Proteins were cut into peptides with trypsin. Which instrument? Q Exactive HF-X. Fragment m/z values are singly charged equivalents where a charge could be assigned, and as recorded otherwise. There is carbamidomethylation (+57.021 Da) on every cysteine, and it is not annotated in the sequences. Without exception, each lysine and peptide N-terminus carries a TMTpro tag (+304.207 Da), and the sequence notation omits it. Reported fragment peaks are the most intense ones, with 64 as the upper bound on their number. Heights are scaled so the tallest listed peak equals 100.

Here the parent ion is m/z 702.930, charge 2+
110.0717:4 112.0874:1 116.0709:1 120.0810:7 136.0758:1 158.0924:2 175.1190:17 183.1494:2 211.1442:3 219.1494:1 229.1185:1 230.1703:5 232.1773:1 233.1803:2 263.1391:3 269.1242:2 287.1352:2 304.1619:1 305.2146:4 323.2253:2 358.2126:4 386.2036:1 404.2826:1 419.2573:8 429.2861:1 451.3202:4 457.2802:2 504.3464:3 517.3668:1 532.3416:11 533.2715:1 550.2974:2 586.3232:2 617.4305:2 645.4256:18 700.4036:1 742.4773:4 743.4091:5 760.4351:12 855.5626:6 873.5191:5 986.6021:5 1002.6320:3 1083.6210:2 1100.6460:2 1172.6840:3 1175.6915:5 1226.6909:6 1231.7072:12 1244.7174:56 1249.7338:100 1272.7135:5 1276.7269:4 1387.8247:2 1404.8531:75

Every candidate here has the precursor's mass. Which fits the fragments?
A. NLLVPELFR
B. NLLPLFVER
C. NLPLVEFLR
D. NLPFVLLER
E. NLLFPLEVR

B: NLLPLFVER.

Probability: 0.99
Peak identities: [(175.12, "y1"), (304.16, "y2"), (550.30, "y4"), (760.44, "y6"), (873.52, "y7"), (986.60, "y8"), (419.26, "b1"), (532.34, "b2"), (645.43, "b3"), (742.48, "b4"), (855.56, "b5"), (1002.63, "b6"), (158.09, "y1-NH3"), (287.14, "y2-NH3"), (386.20, "y3-NH3"), (533.27, "y4-NH3"), (743.41, "y6-NH3"), (504.35, "a2"), (617.43, "a3"), (1404.85, "precursor"), (358.21, "internal PLF"), (457.28, "internal PLFV"), (586.32, "internal PLFVE"), (112.09, "immonium R-NH3"), (120.08, "immonium F"), (305.21, "cleaved tag")]